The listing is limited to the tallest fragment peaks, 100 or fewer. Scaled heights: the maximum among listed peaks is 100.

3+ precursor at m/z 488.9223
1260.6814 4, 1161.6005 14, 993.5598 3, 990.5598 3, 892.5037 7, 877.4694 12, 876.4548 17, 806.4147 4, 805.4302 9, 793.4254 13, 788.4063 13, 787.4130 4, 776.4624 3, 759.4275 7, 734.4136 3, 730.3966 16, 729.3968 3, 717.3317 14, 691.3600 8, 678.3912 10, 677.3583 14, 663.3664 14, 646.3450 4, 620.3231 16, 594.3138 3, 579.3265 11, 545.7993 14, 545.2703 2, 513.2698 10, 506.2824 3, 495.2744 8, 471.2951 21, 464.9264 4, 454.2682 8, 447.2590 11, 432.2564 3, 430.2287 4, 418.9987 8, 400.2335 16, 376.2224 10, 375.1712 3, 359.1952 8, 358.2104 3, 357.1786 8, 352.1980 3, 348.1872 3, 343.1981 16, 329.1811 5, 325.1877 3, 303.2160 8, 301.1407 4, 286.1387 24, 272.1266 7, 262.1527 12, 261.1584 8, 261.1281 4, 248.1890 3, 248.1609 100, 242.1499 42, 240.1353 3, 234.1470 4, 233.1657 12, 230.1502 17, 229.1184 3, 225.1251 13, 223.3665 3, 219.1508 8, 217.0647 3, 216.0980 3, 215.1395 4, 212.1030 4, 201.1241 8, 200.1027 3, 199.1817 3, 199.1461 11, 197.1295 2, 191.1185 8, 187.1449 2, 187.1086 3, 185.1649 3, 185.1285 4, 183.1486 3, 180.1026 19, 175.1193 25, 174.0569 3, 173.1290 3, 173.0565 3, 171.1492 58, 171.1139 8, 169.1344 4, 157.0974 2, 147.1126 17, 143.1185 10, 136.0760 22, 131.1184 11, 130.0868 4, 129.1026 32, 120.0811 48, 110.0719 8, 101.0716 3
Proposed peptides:
1. IM(+15.99)NPTVDVFEKR 0.90
Elemental formula: C64H105N17O20S; Precursor error: +0.6 ppm; Share of listed intensity explained: 15%; Protein: O-acetylhomoserine aminocarboxypropyltransferase (SMACR_02379, A0A8S8ZSU4); Position in protein: 57-68; Species: Sordaria macrospora; Precursor neutral mass: 1463.745 Da; Order not fixed by the main ion series: I1-M2, P4-T5
Fragment assignments:
- 175.1193: y1+
- 303.2160: y2+
- 432.2564: y3+
- 579.3265: y4+
- 678.3912: y5+
- 793.4254: y6+
- 892.5037: y7+
- 545.7993: y9++
- 261.1281: b2+
- 375.1712: b3+
- 594.3138: y10-NH3++
- 197.1295: b2-CH4SO+
- 120.0811: immonium F

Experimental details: The origin of the sample is Sordaria macrospora. Mycelium grown 3 d in liquid BMM; anti-TagRFP-T immunoprecipitation on Protein G Dynabeads; SDS-PAGE, lanes cut into 4 pieces, tryptic in-gel digestion, C18 StageTips; nanoLC C18 94 min gradient, Q Exactive HF, top10 HCD DDA; MaxQuant LFQ. The sample: material: mycelium; medium: biomalt maize medium (BMM), liquid; time: 3 days growth; extract: anti-TagRFP-T pulldown, in-gel tryptic digest. Enzymatic digestion was performed using trypsin. The instrument in this experiment was Q Exactive HF. The software merged each recognised isotope cluster into one peak at charge 1.